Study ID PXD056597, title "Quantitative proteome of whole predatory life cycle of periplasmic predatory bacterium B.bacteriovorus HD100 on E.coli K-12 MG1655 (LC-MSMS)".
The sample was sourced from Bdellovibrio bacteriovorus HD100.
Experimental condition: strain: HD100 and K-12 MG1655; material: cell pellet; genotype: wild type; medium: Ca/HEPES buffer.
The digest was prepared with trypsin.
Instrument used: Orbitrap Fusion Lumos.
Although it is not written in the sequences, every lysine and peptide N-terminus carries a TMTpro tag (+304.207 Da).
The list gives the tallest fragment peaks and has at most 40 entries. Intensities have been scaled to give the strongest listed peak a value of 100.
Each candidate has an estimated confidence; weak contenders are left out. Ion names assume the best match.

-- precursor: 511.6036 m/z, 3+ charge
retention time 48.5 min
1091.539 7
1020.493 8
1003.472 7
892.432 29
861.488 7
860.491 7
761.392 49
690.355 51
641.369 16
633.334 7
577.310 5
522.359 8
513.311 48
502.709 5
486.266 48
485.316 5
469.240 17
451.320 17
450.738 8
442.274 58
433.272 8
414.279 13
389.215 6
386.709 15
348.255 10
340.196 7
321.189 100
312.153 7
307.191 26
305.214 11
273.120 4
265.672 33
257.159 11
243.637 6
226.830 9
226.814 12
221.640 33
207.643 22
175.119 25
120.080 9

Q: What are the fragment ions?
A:
* 321.189 = b3++
* 442.274 = b1
* 690.355 = y6
* 761.392 = y7
* 486.266 = y4
* 513.311 = b2
* 221.640 = b1++
* 892.432 = y8
* 175.119 = y1
* 469.240 = y4-NH3
* 641.369 = b3
* 386.709 = b4++
* 414.279 = a1
* 257.159 = b2++
* 305.214 = whole tag
* 120.080 = imm F
* 1020.493 = y9
* 450.738 = b6++
* 312.153 = internal-PVD
* 633.334 = y5
* 1003.472 = y9-NH3
* 1091.539 = y10
* 243.637 = y4++
* 389.215 = y3
* 485.316 = a2
* 273.120 = y2-NH3

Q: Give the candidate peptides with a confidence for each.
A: HAQMAGFPVDR - 99%

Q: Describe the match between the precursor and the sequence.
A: The theoretical m/z is 511.6036, which gives an error of 0.0 ppm.

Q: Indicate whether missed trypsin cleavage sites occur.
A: There are none.